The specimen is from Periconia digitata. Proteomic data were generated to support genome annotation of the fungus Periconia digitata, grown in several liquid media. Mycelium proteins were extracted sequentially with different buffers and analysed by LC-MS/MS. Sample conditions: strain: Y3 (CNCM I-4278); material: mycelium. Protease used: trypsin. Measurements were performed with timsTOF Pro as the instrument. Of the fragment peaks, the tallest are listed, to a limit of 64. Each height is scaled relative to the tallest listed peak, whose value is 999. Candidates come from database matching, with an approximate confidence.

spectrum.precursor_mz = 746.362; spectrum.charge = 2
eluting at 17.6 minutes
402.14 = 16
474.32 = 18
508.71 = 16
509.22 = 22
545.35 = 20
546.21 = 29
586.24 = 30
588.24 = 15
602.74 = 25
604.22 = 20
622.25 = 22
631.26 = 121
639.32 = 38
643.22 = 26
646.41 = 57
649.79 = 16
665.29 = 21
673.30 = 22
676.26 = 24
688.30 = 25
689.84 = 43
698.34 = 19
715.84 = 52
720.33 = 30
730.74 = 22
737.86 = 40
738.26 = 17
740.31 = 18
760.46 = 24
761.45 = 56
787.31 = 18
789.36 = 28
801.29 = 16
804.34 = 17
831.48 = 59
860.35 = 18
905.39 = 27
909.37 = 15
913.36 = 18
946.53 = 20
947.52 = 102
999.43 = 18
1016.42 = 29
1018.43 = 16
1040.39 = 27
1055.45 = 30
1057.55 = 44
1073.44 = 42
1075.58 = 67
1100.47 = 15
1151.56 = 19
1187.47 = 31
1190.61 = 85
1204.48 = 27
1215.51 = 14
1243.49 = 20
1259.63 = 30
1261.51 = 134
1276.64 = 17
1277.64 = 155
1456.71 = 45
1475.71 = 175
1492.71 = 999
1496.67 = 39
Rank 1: NTSDQDANTATLLK
Certainty: fairly high
Alternative assignments: nothing close
Mods: none
Formula: C60H102N18O26
Calculated monoisotopic mass: 1490.7213 Da
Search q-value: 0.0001
Taxon: Periconia digitata
Precursor neutral mass: 1490.709 Da
Peak annotations:
| m/z | ion |
|---|---|
| 831.48 | y8 |
| 646.41 | y6 |
| 1057.55 | y10-NH3 |
| 737.86 | precursor-NH3 2+ |
| 1259.63 | y12-NH3 |
| 546.21 | b5 |
| 643.22 | b6-H2O |
| 760.46 | y7 |
| 946.53 | y9 |
| 545.35 | y5 |
| 1276.64 | y12 |
| 1018.43 | b10 |
| 1215.51 | b12-NH3 |